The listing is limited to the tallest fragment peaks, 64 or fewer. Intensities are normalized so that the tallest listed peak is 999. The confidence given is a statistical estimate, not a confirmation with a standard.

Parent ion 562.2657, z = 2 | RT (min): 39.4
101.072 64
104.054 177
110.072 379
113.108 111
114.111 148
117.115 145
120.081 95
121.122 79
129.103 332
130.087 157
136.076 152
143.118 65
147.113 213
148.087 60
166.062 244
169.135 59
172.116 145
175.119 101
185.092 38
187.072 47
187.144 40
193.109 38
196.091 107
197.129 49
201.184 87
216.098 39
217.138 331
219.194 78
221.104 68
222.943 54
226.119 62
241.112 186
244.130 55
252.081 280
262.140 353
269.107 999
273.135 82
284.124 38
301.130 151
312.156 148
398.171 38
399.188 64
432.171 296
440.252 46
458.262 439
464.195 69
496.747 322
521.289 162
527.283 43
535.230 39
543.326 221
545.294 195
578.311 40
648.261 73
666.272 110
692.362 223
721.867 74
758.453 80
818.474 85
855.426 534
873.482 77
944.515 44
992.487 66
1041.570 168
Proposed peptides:
- MHYFSPVDK: 99%
Formula: C52H74N12O14S; Theoretical neutral mass: 1122.5168 Da; Explained intensity: 64%; Protein: Trifunctional enzyme subunit alpha, mitochondrial (HADHA, P40939); Location: 497-505; Measured neutral mass: 1122.517 Da
Peak identities: 147.113 (y1), 262.140 (y2), 458.262 (y4), 545.294 (y5), 692.362 (y6), 855.426 (y7), 992.487 (y8), 496.747 (y8²⁺), 269.107 (b2), 432.171 (b3), 666.272 (b5), 129.103 (y1-H2O), 130.087 (y1-NH3), 244.130 (y2-H2O), 440.252 (y4-H2O), 527.283 (y5-H2O), 648.261 (b5-H2O), 241.112 (a2), 169.135 (int(PV-CO)), 185.092 (int(SP)), 197.129 (int(PV)), 273.135 (int(HY-CO)), 301.130 (int(HY)), 312.156 (int(PVD)), 398.171 (int(YFS)), 399.188 (int(SPVD)), 535.230 (int(HYFS)), 104.054 (Imm-M), 110.072 (Imm-H), 120.081 (Imm-F), 136.076 (Imm-Y)

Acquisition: The sample is from Homo sapiens. Experimental condition: material: kidney tissue; method: LC-MS/MS, Q Exactive HF. Fragmentation mode: HCD.